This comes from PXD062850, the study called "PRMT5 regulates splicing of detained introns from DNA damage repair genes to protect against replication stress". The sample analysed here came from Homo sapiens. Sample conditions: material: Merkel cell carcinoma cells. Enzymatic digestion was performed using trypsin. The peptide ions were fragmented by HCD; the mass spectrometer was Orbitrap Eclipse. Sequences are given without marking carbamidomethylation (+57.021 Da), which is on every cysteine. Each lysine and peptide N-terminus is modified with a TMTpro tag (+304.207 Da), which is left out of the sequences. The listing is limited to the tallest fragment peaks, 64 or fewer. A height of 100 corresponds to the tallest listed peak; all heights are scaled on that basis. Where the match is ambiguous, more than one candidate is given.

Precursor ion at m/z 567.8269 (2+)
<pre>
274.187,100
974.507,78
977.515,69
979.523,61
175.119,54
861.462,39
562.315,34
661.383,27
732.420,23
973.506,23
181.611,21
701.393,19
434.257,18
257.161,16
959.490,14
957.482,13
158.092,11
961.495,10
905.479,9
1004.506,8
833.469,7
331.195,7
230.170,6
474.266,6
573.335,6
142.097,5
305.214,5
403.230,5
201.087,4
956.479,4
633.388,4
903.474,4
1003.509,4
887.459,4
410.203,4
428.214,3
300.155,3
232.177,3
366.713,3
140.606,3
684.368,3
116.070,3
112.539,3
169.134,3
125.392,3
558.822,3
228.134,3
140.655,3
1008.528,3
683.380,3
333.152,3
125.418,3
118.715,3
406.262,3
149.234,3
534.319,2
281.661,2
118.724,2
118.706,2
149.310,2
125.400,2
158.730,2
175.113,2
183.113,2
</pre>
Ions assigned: 158.092 y(1)-NH3, 175.119 y(1), 201.087 internal AE, 228.134 internal QV, 257.161 y(2)-NH3, 274.187 y(2), 300.155 internal VAE, 305.214 tag ion, 403.230 y(3), 406.262 a(1), 428.214 internal QVAE, 434.257 b(1), 474.266 y(4), 534.319 a(2), 558.822 precursor-H2O^2, 562.315 b(2), 573.335 y(5), 633.388 a(3), 661.383 b(3), 683.380 y(6)-H2O, 684.368 y(6)-NH3, 701.393 y(6), 732.420 b(4), 833.469 a(5), 861.462 b(5)
Possible sequences:
1. EQVAEVR [almost certain, 99%]
Elemental formula: C42[13C]7H84N12[15N]2O16
Calculated monoisotopic mass: 1133.6365 Da
Mass error: +2.4 ppm
Bond coverage: 6 of 6
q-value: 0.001
Protein: Apolipoprotein E (APOE, P02649)
Organism: Homo sapiens
Precursor neutral mass: 1133.639 Da